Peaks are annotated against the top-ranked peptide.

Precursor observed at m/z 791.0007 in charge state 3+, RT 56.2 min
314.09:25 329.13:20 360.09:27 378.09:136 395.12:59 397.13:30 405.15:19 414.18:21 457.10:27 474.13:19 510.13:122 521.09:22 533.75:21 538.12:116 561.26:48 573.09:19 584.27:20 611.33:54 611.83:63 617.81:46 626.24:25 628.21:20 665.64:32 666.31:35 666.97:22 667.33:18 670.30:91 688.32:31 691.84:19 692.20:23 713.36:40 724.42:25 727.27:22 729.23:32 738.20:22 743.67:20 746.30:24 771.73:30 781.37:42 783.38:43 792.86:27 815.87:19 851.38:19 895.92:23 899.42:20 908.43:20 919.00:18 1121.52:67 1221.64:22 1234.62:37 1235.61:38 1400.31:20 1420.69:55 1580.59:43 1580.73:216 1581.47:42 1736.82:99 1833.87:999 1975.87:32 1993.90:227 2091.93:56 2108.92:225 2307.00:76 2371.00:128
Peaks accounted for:
670.30	y6
783.38	y7 +I
1121.52	y11
561.26	y11++
617.81	y12++ +L
667.33	y13++ +V
1420.69	y14 +S
1580.73	y15 +C[Carbamidomethyl]
1736.82	y17 +GV
1833.87	y18 +P
1993.90	y19 +C[Carbamidomethyl]
2108.92	y20 +D
378.09	b3 +DM[Oxidation]D
538.12	b4 +C[Carbamidomethyl]
692.20	b6 +PG
908.43	y18-H2O++
1975.87	y19-H2O
2091.93	y20-NH3
314.09	b3-CH4SO
360.09	b3-H2O
727.27	b7-CH4SO
510.13	a4
2371.00	parent
414.18	int C[Carbamidomethyl]PGV
Hits:
- DM[Oxidation]DC[Carbamidomethyl]PGVC[Carbamidomethyl]SVLGGSHISTYDGK: near certain, 99%
Modified residues: oxidation on M2, carbamidomethylation on C4 and carbamidomethylation on C8
Chemical formula: C96H151N27O37S3
Mass error: -5.2 ppm
Intensity explained: 71%
Bonds covered: 12 of 21
Stretches of unproven order: D1-M2, G12-H15, S17-K22

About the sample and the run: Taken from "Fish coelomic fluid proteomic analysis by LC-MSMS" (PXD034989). Digested with trypsin. Tandem mass spectra were obtained on timsTOF Pro.